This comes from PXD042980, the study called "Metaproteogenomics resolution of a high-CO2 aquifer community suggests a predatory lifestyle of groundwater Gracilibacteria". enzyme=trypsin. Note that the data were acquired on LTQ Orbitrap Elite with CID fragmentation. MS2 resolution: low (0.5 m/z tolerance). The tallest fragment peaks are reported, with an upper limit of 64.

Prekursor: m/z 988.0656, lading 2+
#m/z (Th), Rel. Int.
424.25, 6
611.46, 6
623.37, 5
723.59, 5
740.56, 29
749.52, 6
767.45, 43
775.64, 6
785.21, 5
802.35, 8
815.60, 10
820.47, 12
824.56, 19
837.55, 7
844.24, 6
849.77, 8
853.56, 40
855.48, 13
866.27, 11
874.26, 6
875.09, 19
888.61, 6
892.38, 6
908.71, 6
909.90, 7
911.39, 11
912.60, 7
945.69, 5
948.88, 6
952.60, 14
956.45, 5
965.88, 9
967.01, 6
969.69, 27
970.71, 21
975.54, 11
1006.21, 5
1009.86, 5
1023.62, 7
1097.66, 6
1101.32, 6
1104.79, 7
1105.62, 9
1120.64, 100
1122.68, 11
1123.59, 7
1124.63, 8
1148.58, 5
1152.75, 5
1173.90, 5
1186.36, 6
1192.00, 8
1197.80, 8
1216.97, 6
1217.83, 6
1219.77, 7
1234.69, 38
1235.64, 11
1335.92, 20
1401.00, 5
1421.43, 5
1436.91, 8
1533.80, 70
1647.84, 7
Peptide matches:
1. IITNPTTNPAVIFGYLLK (firm, 99%)
Modified residues: none
Formula: C94H151N21O25
Bond coverage: 9 of 17
Precursor neutral mass: 1974.117 Da
Order taken from the database: P9-V11, F13-K18
Annotation: {"b4-H2O": 424.25, "b6-NH3": 623.37, "y6": 740.56, "y14++": 767.45, "y15-H2O++": 815.60, "y15++": 824.56, "b8-H2O": 837.55, "y7": 853.56, "b8": 855.48, "y16-H2O++": 866.27, "y16++": 875.09, "y8 or b9": 952.60, "b11-H2O": 1104.79, "b11-NH3": 1105.62, "y10": 1120.64, "b11": 1122.68, "b11 iso1": 1123.59, "y11": 1234.69, "y12": 1335.92, "y13": 1436.91, "y14": 1533.80, "y15": 1647.84}